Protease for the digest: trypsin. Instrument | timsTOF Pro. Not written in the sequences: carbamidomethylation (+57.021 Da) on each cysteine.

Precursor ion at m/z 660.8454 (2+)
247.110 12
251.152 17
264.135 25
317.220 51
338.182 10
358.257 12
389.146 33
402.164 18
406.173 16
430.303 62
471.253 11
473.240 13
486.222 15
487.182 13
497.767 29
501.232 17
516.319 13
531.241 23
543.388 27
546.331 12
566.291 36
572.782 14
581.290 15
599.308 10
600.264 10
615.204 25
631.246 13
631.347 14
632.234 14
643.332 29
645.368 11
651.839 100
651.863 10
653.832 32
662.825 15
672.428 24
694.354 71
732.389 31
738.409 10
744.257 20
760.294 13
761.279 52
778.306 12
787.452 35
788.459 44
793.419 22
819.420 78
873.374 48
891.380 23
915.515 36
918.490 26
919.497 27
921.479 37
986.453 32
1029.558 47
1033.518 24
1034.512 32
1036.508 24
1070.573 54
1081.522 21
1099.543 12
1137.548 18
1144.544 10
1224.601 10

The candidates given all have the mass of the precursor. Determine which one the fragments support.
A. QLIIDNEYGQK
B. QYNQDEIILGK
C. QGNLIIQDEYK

Final answer: B, QYNQDEIILGK. b and y ions matched to peaks: 0 for A, 10 for B and 0 for C.

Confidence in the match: 99%
Fragment annotation:
a2+ 264.14
y3+ 317.22
b3-NH3+ 389.15
b3+ 406.17
y4+ 430.30
QDEI internal 486.22
NQDE internal 487.18
y5+ 543.39
b5-H2O+ 631.25
b5-NH3+ 632.23
prec-H2O++ 651.84
y6+ 672.43
b6-H2O+ 760.29
b6-NH3+ 761.28
b6+ 778.31
y7+ 787.45
b7-H2O+ 873.37
b7+ 891.38
y8+ 915.52
b8-H2O+ 986.45
y9+ 1029.56
b9-H2O+ 1099.54